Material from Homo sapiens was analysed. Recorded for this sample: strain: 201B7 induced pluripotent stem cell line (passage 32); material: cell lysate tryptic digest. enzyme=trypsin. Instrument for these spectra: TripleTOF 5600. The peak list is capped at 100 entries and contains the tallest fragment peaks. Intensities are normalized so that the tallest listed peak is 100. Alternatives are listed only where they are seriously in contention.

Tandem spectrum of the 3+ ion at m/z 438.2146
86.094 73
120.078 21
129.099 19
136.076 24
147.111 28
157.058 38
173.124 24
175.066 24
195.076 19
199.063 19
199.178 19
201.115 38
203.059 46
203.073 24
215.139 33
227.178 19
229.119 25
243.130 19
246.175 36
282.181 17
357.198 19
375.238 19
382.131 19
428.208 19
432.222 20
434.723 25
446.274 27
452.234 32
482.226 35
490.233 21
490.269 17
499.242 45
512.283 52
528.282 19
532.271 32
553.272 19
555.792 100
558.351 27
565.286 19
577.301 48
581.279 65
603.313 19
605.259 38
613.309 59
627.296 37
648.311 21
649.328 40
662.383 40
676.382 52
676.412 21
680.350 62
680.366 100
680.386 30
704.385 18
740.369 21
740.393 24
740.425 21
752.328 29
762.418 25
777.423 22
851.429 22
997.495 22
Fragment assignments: y1 = 147.11, y4 = 512.28, y6 = 740.39, y7^2+ = 434.72, y8 = 997.50, y8^2+ = 499.24, y9^2+ = 555.79, y10^2+ = 613.31, y7-NH3 = 851.43, p-H2O^3+ = 432.22, imm L/I = 86.09
Putative IDs:
- SDLEQLDHEVK: 0.99
Matched intensity: 24% | Backbone bonds with an ion: 7 of 10 | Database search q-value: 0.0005 | Source protein: Microtubule-actin cross-linking factor 1, isoforms 1/2/3/4/5 (MACF1, Q9UPN3) | Protein positions: 4736-4746 | Organism: Homo sapiens